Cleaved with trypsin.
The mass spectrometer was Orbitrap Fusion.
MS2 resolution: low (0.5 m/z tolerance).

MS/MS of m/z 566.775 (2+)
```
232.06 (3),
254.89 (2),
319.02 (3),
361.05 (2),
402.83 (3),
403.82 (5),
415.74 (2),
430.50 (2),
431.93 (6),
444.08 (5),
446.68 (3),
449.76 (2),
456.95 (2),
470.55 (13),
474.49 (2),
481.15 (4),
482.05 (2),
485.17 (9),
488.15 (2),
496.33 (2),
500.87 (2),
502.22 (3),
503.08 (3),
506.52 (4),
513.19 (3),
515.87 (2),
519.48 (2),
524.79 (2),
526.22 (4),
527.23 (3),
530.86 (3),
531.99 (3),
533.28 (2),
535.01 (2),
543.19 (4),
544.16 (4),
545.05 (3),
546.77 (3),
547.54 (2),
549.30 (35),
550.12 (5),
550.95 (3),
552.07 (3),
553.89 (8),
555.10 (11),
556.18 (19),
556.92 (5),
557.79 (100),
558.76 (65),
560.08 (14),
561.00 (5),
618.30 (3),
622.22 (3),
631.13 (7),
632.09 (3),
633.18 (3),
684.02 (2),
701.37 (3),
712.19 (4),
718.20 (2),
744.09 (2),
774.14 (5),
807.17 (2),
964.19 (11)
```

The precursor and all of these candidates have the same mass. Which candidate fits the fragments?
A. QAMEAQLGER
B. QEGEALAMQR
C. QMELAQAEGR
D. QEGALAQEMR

The answer is C. How many b and y ions match? 4 for A, 3 for B, 9 for C and 1 for D.

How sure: confident, 99%
Ions assigned: parent-18^2 at 557.79 | b5-17 at 556.18 | y5 at 560.08 | b5-18 at 555.10 | b4-17 at 485.17 | y6 at 631.13 | y4 at 431.93 | y5 M+1 at 561.00 | b4 at 502.22 | y6 M+1 at 632.09